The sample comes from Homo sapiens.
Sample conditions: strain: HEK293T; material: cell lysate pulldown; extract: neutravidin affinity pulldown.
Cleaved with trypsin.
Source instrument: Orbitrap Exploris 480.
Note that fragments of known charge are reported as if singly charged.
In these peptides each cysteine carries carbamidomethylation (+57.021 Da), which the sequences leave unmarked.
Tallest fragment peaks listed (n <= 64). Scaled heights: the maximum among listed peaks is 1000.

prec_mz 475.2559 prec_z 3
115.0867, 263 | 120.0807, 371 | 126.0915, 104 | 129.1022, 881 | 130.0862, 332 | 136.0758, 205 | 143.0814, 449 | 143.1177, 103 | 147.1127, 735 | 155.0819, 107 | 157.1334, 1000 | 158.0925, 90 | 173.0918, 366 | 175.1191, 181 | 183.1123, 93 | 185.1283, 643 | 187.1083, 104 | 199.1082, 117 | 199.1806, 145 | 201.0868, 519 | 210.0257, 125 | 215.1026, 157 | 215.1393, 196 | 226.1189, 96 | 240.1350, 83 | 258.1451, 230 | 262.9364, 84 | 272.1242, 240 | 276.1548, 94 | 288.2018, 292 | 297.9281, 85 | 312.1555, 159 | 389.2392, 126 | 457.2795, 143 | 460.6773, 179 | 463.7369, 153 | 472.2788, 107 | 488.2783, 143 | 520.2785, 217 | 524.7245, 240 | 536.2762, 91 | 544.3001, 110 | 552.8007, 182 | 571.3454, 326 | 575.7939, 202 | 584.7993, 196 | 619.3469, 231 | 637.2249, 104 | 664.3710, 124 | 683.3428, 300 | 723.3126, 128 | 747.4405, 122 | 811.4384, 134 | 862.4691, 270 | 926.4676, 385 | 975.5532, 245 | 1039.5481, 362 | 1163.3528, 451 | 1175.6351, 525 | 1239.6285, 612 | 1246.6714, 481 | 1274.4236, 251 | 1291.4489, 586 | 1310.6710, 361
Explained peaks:
120.08: imm F
129.10: y1-H2O
130.09: y1-NH3
147.11: y1
157.13: a2
185.13: b2
258.15: y2-H2O
272.12: internal AAE
276.15: y2
389.24: y3
463.74: y7++
472.28: y4-CH4SO
488.28: y8-CH4SO++
520.28: y8++
536.28: y4
552.80: y9-CH4SO++
575.79: y9-H2O++
584.80: y9++
619.35: y5-CH4SO
683.34: y5
747.44: y6-CH4SO
811.44: y6
862.47: y7-CH4SO
926.47: y7
975.55: y8-CH4SO
1039.55: y8
1175.64: y10-CH4SO
1239.63: y10
1246.67: y11-CH4SO
1310.67: y11
Ranking:
1. LAAELN[+0.9840]KFM[+15.9949]LEK, 0.99
Molecular formula: C64H106N14O20S | Calculated monoisotopic mass: 1422.7429 Da | Intensity explained: 60% | Cleavages seen: 11 of 11 | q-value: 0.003 | Residues the ladder does not order: none